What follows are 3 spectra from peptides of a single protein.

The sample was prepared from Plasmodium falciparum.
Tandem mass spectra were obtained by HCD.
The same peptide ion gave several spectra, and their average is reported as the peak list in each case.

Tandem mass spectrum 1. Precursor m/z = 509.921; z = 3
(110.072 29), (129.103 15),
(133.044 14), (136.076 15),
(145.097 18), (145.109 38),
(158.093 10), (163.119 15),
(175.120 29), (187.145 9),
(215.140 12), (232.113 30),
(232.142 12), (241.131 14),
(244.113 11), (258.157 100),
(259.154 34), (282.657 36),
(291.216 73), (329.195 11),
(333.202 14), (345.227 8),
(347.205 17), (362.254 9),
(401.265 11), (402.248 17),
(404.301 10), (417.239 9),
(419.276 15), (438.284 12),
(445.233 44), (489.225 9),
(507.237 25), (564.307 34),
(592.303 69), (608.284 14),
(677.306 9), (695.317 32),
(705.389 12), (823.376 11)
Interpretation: (itraq4)-NWFIQSTC(cam)ATR
ID confidence: secure, 99%
Close rivals: n/a
Peaks accounted for:
133.044 → immonium C(cam)
145.109 → tag ion
158.093 → y1-NH3
175.120 → y1
258.157 → y2-H2O
259.154 → b1
329.195 → y3-H2O
347.205 → y3
417.239 → a2
445.233 → b2
489.225 → y4-H2O
507.237 → y4
564.307 → a3
592.303 → b3
608.284 → y5
677.306 → y6-H2O
695.317 → y6
705.389 → b4
823.376 → y7

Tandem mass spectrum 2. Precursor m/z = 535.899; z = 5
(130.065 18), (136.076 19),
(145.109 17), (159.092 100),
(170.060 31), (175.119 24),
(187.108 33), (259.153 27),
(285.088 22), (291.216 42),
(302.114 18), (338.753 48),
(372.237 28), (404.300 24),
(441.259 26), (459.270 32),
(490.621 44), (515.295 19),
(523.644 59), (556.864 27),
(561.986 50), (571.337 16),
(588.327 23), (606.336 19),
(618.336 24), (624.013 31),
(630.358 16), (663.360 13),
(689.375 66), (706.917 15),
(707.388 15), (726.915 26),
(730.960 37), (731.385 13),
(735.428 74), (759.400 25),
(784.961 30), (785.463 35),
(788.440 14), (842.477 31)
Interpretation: (itraq4)-NISFTVWDVGGQDK(itraq4)IRPLWR
ID confidence: secure, 99%
Close rivals: n/a
Peaks accounted for:
145.109 → tag ion
159.092 → immonium W
175.119 → y1
259.153 → b1
302.114 → int WD
372.237 → b2
441.259 → b3-H2O
459.270 → b3
490.621 → y11^3
523.644 → y12^3
556.864 → y7^2
561.986 → y13^3
571.337 → y4
588.327 → b4-H2O
606.336 → b4
624.013 → y14^3
689.375 → b5-H2O
706.917 → y10^2
707.388 → b5
726.915 → y11-NH3^2
735.428 → y11^2
784.961 → y12^2
785.463 → y12^2 13C
788.440 → b6-H2O
842.477 → y13^2

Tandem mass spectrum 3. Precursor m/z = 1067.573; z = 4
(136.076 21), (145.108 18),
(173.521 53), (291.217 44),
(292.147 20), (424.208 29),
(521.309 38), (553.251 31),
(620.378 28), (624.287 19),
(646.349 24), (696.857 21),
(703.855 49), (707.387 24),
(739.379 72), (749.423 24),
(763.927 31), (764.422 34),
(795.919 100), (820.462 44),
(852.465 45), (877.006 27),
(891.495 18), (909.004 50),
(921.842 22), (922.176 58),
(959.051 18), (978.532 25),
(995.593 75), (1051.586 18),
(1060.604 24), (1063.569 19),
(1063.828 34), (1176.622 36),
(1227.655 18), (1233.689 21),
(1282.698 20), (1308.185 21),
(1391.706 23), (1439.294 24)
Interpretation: (itraq4)-M(ox)INEEELK(itraq4)DAIILVFANK(itraq4)QDLPNAMSAAEVTEK(itraq4)
ID confidence: secure, 99%
Close rivals: n/a
Peaks accounted for:
145.108 → tag ion
291.217 → y1
292.147 → b1
521.309 → y3
620.378 → y4
646.349 → b8^2
703.855 → b9^2
739.379 → b10^2
749.423 → y5
795.919 → b11^2
820.462 → y6
852.465 → b12^2
891.495 → y7
909.004 → b13^2
921.842 → b20^3
922.176 → b20^3 13C
978.532 → y8
1051.586 → parent-CH4SO^4
1176.622 → y19^2
1282.698 → y21^2
1391.706 → y12

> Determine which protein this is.
ADP-ribosylation factor 1 (ARF1, Q7KQL3).

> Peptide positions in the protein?
NISFTVWDVGGQDKIRPLWR (60-79), MINEEELKDAIILVFANKQDLPNAMSAAEVTEK (110-142), NWFIQSTCATR (152-162).

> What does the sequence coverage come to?
64 out of 181 residues (35%).